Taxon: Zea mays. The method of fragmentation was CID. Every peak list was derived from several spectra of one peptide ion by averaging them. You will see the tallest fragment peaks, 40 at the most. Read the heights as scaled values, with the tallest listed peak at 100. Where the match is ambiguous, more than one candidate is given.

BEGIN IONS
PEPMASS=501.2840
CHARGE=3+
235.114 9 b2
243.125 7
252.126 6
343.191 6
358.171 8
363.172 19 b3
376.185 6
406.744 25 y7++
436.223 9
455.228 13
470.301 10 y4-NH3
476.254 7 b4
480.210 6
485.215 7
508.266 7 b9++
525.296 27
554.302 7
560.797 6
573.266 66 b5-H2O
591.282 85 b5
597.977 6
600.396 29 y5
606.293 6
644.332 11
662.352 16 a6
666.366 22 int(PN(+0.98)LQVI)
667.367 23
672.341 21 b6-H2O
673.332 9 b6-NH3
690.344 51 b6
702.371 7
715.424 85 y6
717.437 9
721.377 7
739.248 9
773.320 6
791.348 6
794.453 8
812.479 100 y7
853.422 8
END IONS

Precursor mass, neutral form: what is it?
1500.830 Da, where the mass equals 3 times (m/z − 1.00728).

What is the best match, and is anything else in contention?
HPQIDVPN(+0.98)LQVIK
Chance of being right: 98%
Other candidates: none

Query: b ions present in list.
b2, b3, b4, b5, b6 and b9.

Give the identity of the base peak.
m/z 812.479 = y7; the last 7 residues (PNLQVIK), charge 1+.

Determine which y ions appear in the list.
y5, y6 and y7.